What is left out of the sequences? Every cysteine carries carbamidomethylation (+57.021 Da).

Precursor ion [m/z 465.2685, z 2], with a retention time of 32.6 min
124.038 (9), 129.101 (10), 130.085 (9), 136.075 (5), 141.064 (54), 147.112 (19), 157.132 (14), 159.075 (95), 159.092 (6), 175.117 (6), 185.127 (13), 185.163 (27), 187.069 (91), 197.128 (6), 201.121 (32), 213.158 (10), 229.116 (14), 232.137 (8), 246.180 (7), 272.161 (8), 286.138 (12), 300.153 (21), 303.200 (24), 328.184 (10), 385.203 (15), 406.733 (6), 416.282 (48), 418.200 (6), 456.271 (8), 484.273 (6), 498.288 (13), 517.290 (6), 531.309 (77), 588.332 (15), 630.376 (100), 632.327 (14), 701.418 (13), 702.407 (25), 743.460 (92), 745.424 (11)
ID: GELVDLGVK
Confidence in the match: very high, 99%
Also possible: nothing close
Modifications: none
Molecular formula: C41H72N10O14
Calculated monoisotopic mass: 928.5229 Da
Mass error: -0.5 ppm
Share of listed intensity explained: 75%
Bonds covered: 7 of 8
Residues whose order the peaks leave open: G1-E2
Fragment annotation:
129.101: y1-18
130.085: y1-17
147.112: y1
159.075: a2
185.163: int LV-28
187.069: b2
201.121: int DL-28
213.158: int LV
229.116: int DL
246.180: y2
272.161: a3
286.138: int DLG
300.153: b3
303.200: y3
328.184: int LVD
385.203: int VDLG
416.282: y4
531.309: y5
630.376: y6
743.460: y7

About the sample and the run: The digestion used trypsin. Instrument: Orbitrap Exploris 480; fragmentation: HCD.